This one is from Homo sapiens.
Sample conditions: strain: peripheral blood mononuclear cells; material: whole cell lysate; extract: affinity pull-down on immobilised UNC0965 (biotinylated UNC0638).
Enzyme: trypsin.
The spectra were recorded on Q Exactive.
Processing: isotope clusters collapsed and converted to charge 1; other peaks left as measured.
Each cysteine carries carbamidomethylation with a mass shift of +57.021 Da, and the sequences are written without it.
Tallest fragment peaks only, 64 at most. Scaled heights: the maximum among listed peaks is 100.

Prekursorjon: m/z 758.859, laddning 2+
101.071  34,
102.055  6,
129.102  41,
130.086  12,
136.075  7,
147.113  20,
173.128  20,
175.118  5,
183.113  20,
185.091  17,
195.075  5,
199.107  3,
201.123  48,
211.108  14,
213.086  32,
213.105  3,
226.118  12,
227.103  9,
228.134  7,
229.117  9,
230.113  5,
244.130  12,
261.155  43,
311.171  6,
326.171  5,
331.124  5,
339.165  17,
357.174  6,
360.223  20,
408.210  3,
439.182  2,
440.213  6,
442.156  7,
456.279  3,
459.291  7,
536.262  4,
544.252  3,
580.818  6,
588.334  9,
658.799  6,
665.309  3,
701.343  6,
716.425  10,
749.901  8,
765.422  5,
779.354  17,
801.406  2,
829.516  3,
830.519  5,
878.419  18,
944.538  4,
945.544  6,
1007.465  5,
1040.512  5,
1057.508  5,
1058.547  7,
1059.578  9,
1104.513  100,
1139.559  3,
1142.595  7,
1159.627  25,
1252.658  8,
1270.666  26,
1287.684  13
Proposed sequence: SLPDPEVNEQSSSK
Chance of being right: 0.99
Alternative assignments: none close
Molecular formula: C62H101N17O27
Share of listed intensity explained: 47%
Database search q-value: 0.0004
Species: Homo sapiens
Annotation:
imm. Q 101.071
imm. E 102.055
y1-H2O 129.102
y1-NH3 130.086
y1 147.113
a2 173.128
b2-H2O 183.113
b2 201.123
internal LPD 326.171
y4 408.210
internal PDPE 439.182
internal PEVN 440.213
y5 536.262
y10-NH3 2+ 544.252
y12 2+ 658.799
y6 665.309
y7 779.354
y8 878.419
y9 1007.465
y10 1104.513